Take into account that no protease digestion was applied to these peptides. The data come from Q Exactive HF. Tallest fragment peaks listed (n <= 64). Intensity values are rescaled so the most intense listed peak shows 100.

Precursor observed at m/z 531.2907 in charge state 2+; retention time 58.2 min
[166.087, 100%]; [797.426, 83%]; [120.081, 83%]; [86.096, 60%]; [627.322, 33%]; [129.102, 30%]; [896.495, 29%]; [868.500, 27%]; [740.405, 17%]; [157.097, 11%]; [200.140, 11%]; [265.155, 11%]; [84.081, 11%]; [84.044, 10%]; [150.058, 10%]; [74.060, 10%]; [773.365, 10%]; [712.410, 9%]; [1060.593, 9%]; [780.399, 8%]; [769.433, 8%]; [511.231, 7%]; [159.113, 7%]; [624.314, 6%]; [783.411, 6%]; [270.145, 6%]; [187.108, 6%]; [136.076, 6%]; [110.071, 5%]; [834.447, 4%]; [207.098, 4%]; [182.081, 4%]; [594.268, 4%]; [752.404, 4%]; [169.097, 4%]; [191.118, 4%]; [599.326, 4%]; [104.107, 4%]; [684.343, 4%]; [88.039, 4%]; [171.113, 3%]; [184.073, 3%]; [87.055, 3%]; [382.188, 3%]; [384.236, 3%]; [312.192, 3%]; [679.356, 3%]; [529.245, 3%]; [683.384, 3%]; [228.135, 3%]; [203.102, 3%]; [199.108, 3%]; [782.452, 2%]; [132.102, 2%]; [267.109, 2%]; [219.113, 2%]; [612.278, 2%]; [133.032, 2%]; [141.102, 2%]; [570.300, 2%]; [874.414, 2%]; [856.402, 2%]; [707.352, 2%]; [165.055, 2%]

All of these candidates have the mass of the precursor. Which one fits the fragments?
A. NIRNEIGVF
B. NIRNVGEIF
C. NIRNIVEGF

Answer: A (NIRNEIGVF). Tally of matched b and y ions: 9 for A, 6 for B and 5 for C.

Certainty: confident, 99%
Matched peaks: 84.044 (E-H2O immonium), 86.096 (L/I immonium), 87.055 (a1), 120.081 (F immonium), 129.102 (GV-CO internal), 157.097 (GV internal), 166.087 (y1), 171.113 (IG internal), 200.140 (a2), 228.135 (b2), 265.155 (y2), 384.236 (b3), 599.326 (a5), 627.322 (b5), 712.410 (a6), 740.405 (b6), 769.433 (a7), 780.399 (b7-NH3), 797.426 (b7), 834.447 (y7), 868.500 (a8), 896.495 (b8)